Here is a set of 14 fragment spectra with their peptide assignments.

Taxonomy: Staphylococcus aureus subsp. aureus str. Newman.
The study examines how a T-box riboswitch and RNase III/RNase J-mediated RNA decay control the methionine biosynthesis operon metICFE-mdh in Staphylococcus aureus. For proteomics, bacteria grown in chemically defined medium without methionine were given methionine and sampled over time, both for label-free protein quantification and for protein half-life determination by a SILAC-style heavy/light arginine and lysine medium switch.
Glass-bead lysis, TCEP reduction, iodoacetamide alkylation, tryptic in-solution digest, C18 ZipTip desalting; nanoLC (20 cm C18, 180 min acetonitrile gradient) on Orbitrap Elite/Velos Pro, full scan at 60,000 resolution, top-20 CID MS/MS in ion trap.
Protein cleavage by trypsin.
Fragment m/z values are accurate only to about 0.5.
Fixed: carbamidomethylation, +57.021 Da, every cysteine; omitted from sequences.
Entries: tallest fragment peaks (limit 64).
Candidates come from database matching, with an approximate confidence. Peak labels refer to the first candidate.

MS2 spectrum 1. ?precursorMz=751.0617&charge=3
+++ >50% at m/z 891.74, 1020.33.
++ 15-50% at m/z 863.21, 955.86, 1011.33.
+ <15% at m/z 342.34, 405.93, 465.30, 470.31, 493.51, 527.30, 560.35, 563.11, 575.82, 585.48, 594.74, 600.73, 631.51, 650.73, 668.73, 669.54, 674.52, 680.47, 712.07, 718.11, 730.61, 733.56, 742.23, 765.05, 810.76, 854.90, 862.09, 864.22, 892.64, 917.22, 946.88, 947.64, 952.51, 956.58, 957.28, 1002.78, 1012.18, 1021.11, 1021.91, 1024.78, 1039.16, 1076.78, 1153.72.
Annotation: y11(2+) = 650.73, y13(2+) +TQ = 765.05, y15(2+) +PV = 863.21, y15(3+) = 575.82, y16(2+) +G = 891.74, y16(3+) = 594.74, y17(2+) +Q = 955.86, y18(2+) +E = 1020.33, y18(3+) = 680.47, y19(2+) +I = 1076.78, y19(3+) = 718.11, b4 = 470.31, b5 +G = 527.30, b18(2+) = 1002.78, y18-H2O(3+) = 674.52, y17-H2O(2+) or y17-NH3(2+) = 946.88, y18-H2O(2+) or y18-NH3(2+) = 1011.33
What it could be: {"VIEQGPVTQVFENPQHTVTK": 0.99}
Intensity explained: 77% | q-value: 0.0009 | Residues whose order the peaks leave open: P6-V7, T8-Q9, V10-V18, T19-K20

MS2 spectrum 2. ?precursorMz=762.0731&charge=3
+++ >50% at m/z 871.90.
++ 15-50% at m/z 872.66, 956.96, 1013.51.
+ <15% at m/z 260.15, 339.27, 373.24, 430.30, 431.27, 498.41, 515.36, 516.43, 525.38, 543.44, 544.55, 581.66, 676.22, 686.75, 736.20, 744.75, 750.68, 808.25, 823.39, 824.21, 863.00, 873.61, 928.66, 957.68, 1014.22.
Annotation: y16(2+) = 871.90, y16(3+) = 581.66, y18(2+) +GL = 956.96, b3 +CVI = 373.24, b4 +G = 430.30, b5 +L = 543.44, a5 = 515.36, y19(2+) or b19(2+) = 1013.51, b4 13C = 431.27, b5 13C = 544.55
What it could be: {"CVIGLPGGCPLGPRPIDQHIK": 0.90}
Intensity explained: 65% | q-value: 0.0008 | Residues whose order the peaks leave open: C1-I3, P6-K21

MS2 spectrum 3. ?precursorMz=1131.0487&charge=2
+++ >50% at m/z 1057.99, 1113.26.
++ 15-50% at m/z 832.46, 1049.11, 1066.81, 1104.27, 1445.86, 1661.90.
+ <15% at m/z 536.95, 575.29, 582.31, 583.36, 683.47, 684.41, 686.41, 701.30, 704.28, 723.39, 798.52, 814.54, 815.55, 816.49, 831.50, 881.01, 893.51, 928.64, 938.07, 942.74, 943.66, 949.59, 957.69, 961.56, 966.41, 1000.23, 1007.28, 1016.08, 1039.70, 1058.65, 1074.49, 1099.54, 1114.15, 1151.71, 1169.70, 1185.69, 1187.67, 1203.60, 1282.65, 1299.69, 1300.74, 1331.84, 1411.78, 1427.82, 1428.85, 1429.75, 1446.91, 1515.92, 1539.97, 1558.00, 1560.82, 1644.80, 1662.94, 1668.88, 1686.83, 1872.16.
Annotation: y5 = 575.29, y6 +E = 704.28, y7 +K = 832.46, y8 +E = 961.56, y9 +L = 1074.49, y10 +E = 1203.60, y11 +K = 1331.84, y12 +N = 1445.86, y12(2+) = 723.39, y13 +D = 1560.82, y14 +T = 1661.90, y14(2+) = 831.50, y15(2+) +V = 881.01, y16(2+) +N = 938.07, y17(2+) +G = 966.41, y18(2+) +V = 1016.08, y19(2+) +T = 1066.81, b7 = 701.30, b8 +D = 816.49, b10 +NK = 1058.65, b11 +E = 1187.67, b12 +L = 1300.74, b13 +E = 1429.75, b15 +KE = 1686.83, b19(2+) = 1057.99, y6-H2O = 686.41, y7-H2O = 814.54, y7-NH3 = 815.55, y10-H2O = 1185.69, y12-H2O = 1427.82, y12-NH3 = 1428.85, y14-NH3 = 1644.80, b6-H2O = 582.31, b7-H2O = 683.47, b7-NH3 = 684.41, b8-H2O = 798.52, b11-H2O = 1169.70, b12-H2O = 1282.65, b13-H2O = 1411.78, b14-H2O = 1539.97, b15-H2O = 1668.88, b19-H2O(2+) = 1049.11, y12 13C = 1446.91, y14 13C = 1662.94
What it could be: {"ETVGNVTDNKELEKEGQQDK": 0.99}
Intensity explained: 68% | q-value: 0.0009 | Residues whose order the peaks leave open: G16-D19

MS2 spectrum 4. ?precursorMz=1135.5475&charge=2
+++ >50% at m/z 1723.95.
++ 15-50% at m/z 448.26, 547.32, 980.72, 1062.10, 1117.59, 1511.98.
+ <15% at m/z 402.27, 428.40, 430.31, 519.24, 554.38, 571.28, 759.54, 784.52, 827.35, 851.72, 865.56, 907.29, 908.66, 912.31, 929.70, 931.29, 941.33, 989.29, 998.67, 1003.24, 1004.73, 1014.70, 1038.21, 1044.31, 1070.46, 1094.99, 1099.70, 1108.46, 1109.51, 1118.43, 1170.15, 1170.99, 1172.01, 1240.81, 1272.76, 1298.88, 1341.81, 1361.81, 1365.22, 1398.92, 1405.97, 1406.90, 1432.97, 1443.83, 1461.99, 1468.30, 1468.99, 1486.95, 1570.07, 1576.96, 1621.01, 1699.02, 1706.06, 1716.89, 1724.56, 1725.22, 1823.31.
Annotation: y4 = 554.38, y6 +TE = 784.52, y8 +TL = 998.67, y10 +IE = 1240.81, y11 +T = 1341.81, y13 +GI = 1511.98, y15 +PD = 1723.95, y16(2+) +V = 912.31, b3 +FYH = 448.26, b4 +V = 547.32, b6 +PD = 759.54, b8 +GI = 929.70, b11 +TIE = 1272.76, b13 +TL = 1486.95, b15 +TE = 1716.89, b17(2+) +KY = 1004.73, y9-H2O = 1109.51, y15-H2O = 1706.06, b3-H2O = 430.31, b13-H2O = 1468.99, b14-H2O = 1570.07, b15-H2O = 1699.02, a4 = 519.24, y17(2+) or y8-H2O = 980.72, y18(2+) or b18(2+) = 1062.10
What it could be: {"FYHVPDGITIETLTEKYDE": 0.99}
Intensity explained: 63% | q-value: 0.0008 | Residues whose order the peaks leave open: F1-H3, P5-D6, G7-I8, I10-E11, T12-L13, T14-E15, K16-Y17, D18-E19

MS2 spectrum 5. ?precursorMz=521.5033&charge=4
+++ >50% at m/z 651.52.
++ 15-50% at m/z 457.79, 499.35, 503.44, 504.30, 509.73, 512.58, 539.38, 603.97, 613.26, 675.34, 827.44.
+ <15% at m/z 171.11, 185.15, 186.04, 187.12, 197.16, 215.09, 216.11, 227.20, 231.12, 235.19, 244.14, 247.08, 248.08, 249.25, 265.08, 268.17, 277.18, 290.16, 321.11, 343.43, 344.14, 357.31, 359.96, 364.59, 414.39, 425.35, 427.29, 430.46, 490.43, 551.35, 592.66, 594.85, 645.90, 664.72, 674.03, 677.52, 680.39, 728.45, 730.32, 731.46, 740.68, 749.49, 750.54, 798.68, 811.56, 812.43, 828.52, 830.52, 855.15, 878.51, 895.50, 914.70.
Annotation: y3 +HDR = 427.29, y6 +STL = 728.45, y7 +V = 827.44, y7(2+) = 414.39, y8(2+) +S = 457.79, y9(2+) +Y = 539.38, y10(2+) +E = 603.97, y11(2+) +F = 677.52, y15(2+) = 855.15, y16(3+) +K = 613.26, y17(3+) +D = 651.52, b2 +MD = 247.08, b7 = 730.32, y7 13C = 828.52
What it could be: {"MDKLGANFEYSVSTLHDR": 0.99}
Intensity explained: 47% | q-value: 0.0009 | Residues whose order the peaks leave open: L4-N7, S13-L15, H16-R18

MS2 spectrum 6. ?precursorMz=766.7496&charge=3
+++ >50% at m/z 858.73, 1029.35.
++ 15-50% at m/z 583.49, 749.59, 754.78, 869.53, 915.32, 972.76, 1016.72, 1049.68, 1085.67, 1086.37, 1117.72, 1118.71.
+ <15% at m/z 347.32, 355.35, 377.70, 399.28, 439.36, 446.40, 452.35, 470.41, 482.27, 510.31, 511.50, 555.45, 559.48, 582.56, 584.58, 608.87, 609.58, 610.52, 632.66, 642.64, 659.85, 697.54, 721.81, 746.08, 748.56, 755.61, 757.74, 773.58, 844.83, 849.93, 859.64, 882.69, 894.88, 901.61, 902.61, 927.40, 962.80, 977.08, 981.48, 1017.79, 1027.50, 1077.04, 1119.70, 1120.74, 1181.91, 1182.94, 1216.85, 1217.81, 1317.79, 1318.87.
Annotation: y3 +TVK = 347.32, y4 +V = 446.40, y6 +NH = 697.54, y7 +G = 754.78, y8 +D = 869.53, y9 +F = 1016.72, y10 +T = 1117.72, y10(2+) = 559.48, y11 +V = 1216.85, y11(2+) = 608.87, y12 +T = 1317.79, y17(2+) = 915.32, y18(2+) +D = 972.76, y19(2+) +I = 1029.35, y20(2+) +I = 1085.67, b3 +KII = 355.35, b4 +D = 470.41, b8 = 882.69, b11 +VTV = 1181.91, b17(2+) = 927.40, b19(2+) +VT = 1027.50, y14-H2O(2+) = 757.74, b4-H2O = 452.35, b7-H2O = 749.59, b11-H2O(2+) = 582.56, a5 = 555.45, y5 or b5 = 583.49, y16(2+) or b16(2+) = 858.73, y7 13C = 755.61, y9 13C = 1017.79, y10 13C = 1118.71, b11 13C = 1182.94, y11 13C = 1217.81
What it could be: {"KIIDIPSDVTVTFDGNHVTVK": 0.99}
Intensity explained: 67% | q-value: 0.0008 | Residues whose order the peaks leave open: I5-D8, N16-H17, V20-K21

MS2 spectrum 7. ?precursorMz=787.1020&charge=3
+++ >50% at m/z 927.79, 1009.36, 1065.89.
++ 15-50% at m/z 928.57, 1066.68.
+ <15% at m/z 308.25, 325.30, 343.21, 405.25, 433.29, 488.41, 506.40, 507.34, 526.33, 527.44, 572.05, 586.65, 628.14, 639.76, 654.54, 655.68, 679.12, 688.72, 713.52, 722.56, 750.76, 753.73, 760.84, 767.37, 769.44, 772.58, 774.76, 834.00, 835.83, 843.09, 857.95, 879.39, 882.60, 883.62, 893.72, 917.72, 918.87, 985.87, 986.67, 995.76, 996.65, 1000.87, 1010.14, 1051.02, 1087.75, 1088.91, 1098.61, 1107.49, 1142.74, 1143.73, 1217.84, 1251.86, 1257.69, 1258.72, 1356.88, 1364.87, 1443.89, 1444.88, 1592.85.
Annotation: y4 = 526.33, y5 +Q = 654.54, y7 +DL = 882.60, y8 +L = 995.76, y9 +F = 1142.74, y9(2+) = 572.05, y10 +D = 1257.69, y11 +V = 1356.88, y11(2+) = 679.12, y12 +S = 1443.89, y12(2+) = 722.56, y16(2+) = 927.79, y17(2+) +Y = 1009.36, y18(2+) +L = 1065.89, b3 +TKL = 343.21, b4 +Y = 506.40, b11 = 1217.84, b12 +F = 1364.87, b16(2+) = 917.72, b18(2+) +HE = 1051.02, b19(2+) +L = 1107.49, y12-H2O(2+) = 713.52, b3-H2O = 325.30, b4 13C = 507.34, y5 13C = 655.68, y7 13C = 883.62, y8 13C = 996.65, y9 13C = 1143.73, y10 13C = 1258.72, y12 13C = 1444.88
What it could be: {"TKLYPSLLSVDFLDLQHELK": 0.99}
Intensity explained: 74% | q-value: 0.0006 | Residues whose order the peaks leave open: T1-K2, P5-L8, D14-L15, H17-E18

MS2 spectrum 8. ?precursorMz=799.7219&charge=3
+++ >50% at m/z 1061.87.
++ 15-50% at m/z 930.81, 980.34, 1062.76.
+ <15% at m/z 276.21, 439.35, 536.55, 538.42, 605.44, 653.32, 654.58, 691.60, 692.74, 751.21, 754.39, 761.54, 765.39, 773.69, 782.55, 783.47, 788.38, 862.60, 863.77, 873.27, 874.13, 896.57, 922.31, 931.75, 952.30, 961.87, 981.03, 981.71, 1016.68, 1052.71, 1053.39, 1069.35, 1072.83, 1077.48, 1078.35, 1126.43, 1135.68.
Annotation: y11(2+) = 691.60, y14(2+) +FTD = 873.27, y15(2+) +D = 930.81, y16(2+) +V = 980.34, y17(2+) +Y = 1061.87, b2 +FK = 276.21, b3 +Y = 439.35, b5 +VD = 653.32, b8 +FTD = 1016.68, b6-H2O = 782.55, b6-H2O 13C = 783.47
What it could be: {"FKYVDFTDYEQVEKEITDK": 0.99}
Intensity explained: 62% | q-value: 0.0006 | Residues whose order the peaks leave open: F1-K2, F6-D8, Y9-K19

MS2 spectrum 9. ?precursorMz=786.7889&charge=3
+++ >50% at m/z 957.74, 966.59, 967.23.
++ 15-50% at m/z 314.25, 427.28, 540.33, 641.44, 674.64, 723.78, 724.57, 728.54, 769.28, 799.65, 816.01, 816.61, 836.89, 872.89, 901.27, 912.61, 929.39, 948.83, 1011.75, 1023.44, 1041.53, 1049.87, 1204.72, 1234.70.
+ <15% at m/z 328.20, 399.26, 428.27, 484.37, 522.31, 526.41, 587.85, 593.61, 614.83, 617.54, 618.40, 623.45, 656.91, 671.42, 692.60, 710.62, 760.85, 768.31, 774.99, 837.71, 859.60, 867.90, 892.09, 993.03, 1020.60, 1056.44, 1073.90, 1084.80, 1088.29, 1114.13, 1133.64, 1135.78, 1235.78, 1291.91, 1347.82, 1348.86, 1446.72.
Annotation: y10 = 1133.64, y11 +A = 1204.72, y13 +SG = 1348.86, y13(2+) = 674.64, y14(2+) +A = 710.62, y17(2+) +WGA = 867.90, b20(2+) = 929.39, b22(2+) +KI = 1049.87, y4-NH3 = 484.37, b18-H2O(2+) = 799.65, a4 = 328.20, a5 = 427.28, b12-H2O(2+) or a6 = 540.33, b22-NH3(2+) or b22-H2O(2+) = 1041.53
What it could be: {"VGAKVIGWGAASGAGLYGLEKILK": 0.90}
Intensity explained: 24% | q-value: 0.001 | Residues whose order the peaks leave open: V1-G7, W8-A10, S12-G13, G15-E20, K21-I22, L23-K24

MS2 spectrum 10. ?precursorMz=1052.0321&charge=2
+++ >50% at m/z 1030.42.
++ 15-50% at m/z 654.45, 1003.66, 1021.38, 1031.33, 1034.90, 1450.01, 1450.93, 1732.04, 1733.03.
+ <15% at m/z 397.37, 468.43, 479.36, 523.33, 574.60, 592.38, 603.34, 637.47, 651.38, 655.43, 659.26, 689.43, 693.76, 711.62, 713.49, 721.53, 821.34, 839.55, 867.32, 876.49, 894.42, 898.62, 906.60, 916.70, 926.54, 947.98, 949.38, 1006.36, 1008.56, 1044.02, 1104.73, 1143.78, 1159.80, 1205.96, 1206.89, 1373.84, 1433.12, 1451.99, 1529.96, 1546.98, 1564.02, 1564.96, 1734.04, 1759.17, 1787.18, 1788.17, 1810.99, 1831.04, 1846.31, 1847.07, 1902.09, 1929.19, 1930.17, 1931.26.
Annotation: y5 = 574.60, y8 +TLQ = 916.70, y9 +S = 1003.66, y10 +T = 1104.73, y11 +T = 1205.96, y13 +PF = 1450.01, y14 +N = 1564.02, y16 +PA = 1732.04, y17 +N = 1846.31, b6 = 654.45, b8 +PF = 898.62, b14 = 1529.96, b16 +QE = 1787.18, b18 +AA = 1929.19, y14-NH3 = 1546.98, b5-NH3 = 523.33, b6-NH3 = 637.47, a11 = 1159.80, a13 = 1373.84, a16 = 1759.17, y11 13C = 1206.89, y13 13C = 1450.93, y16 13C = 1733.03, b16 13C = 1788.17, b18 13C = 1930.17
What it could be: {"TRNPANPFTTSTLQQEAAR": 0.99}
Intensity explained: 43% | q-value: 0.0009 | Residues whose order the peaks leave open: T1-R2, P4-A5, P7-F8, T12-Q14, Q15-E16

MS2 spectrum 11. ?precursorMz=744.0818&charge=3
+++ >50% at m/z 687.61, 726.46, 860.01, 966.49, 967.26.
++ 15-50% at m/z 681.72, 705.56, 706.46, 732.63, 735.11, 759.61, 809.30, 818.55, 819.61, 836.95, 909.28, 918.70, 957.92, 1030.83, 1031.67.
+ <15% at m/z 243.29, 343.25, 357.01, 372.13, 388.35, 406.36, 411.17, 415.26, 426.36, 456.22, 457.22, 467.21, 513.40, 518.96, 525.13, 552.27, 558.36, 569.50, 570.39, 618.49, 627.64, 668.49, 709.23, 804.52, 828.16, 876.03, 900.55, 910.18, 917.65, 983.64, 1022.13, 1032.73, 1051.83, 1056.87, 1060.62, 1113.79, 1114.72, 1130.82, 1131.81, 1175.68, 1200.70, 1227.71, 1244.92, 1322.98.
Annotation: y4 = 406.36, y6 +VI = 618.49, y8 +GE = 804.52, y11 +NEK = 1175.68, y13(2+) +LQ = 709.23, y14(2+) +T = 759.61, y15(2+) +V = 809.30, y17(2+) +VT = 909.28, y18(2+) +D = 966.49, y19(2+) +K = 1030.83, y19(3+) = 687.61, b5 = 513.40, y4-H2O = 388.35
What it could be: {"GIKDVTVTLQNEKGEVIGTTK": 0.99}
Intensity explained: 29% | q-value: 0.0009 | Residues whose order the peaks leave open: G1-I2, L9-Q10, N11-K13, G14-E15, V16-I17, G18-K21

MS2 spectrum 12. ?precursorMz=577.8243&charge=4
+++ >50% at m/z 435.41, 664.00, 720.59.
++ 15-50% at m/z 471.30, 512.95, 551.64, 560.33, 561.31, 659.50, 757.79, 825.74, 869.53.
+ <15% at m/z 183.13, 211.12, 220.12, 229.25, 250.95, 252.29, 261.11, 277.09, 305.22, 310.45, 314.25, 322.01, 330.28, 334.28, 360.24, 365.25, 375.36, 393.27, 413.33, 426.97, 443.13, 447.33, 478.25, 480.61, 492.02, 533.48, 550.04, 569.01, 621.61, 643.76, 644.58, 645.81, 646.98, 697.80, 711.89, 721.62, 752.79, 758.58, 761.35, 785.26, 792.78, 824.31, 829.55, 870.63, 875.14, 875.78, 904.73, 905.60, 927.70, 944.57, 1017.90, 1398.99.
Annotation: y4 = 447.33, y5 +I = 560.33, y6 +V = 659.50, y6(2+) = 330.28, y8 +PL = 869.53, y8(2+) = 435.41, y9(2+) +I = 492.02, y15(3+) = 551.64, b12(2+) = 664.00, b12(3+) = 443.13, b13(2+) +I = 720.59, b13(3+) = 480.61, b15(2+) +PL = 825.74, b16(2+) +V = 875.14, b10-H2O(2+) = 533.48, y5 13C = 561.31, y8 13C = 870.63
What it could be: {"ALKDVEKELGQDIPLVINGEK": 0.90}
Intensity explained: 65% | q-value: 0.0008 | Residues whose order the peaks leave open: A1-E6, K7-D12, P14-L15, N18-K21

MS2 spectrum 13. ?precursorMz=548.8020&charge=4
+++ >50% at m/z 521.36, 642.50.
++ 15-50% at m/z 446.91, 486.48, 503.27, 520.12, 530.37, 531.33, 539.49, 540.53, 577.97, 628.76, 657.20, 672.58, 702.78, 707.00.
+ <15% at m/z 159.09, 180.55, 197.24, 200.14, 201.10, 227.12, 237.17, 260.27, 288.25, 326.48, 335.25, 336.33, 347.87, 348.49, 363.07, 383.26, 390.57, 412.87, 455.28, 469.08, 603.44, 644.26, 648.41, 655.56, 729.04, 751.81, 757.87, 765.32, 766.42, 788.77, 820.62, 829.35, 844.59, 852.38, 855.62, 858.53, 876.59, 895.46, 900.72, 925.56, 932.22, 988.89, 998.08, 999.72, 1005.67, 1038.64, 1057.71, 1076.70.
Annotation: y2 +LR = 288.25, y6 = 765.32, y8(2+) +YI = 521.36, y9(2+) +I = 577.97, y10(2+) +E = 642.50, y11(2+) +E = 707.00, y12(2+) +Y = 788.77, b4 = 503.27, b7(2+) +NYE = 455.28, b8 +E = 1038.64, b8(2+) = 520.12, y3-H2O or y6(2+) = 383.26
What it could be: {"KFNLNYEEIYILNHILR": 0.99}
Intensity explained: 43% | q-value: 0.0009 | Residues whose order the peaks leave open: K1-L4, Y10-I11, L12-I15, L16-R17

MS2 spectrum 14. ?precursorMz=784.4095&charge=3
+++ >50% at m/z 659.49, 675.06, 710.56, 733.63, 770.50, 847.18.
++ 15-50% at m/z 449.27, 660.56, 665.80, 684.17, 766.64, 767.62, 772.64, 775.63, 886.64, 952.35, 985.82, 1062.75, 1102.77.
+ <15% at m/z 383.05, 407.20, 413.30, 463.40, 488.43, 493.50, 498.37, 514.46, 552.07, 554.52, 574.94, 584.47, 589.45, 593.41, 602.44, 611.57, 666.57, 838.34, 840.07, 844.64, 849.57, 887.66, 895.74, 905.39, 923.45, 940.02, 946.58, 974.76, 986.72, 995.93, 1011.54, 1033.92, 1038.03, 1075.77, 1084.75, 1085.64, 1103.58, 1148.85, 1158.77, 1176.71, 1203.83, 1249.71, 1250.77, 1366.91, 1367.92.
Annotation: y4 = 449.27, y6 +PI = 659.49, y8 +VQ = 886.64, y9 +V = 985.82, y10 +Y = 1148.85, y10(2+) = 574.94, y11 +T = 1249.71, y18(2+) = 1011.54, b7 = 849.57, b8 +P = 946.58, b10(2+) +GV = 552.07, b11 +T = 1203.83, b11(2+) = 602.44, b12 +Y = 1366.91, b12(2+) = 684.17, b13(2+) +V = 733.63, b15(2+) +VQ = 847.18, b16(2+) +P = 895.74, b17(2+) +I = 952.35, b18(2+) +S = 995.93, y7-NH3 = 770.50, b10-H2O = 1084.75, b10-NH3 = 1085.64, b11-H2O(2+) = 593.41, y12(2+) or y18(3+) = 675.06, b10 or y20-H2O(2+) = 1102.77, y6 13C = 660.56, y8 13C = 887.66, y9 13C = 986.72, y11 13C = 1250.77
What it could be: {"EVTFKDEPGVTYVVQPISTNK": 0.99}
Intensity explained: 63% | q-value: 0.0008 | Residues whose order the peaks leave open: E1-T3, F4-E7, G9-V10, V14-Q15, T19-K21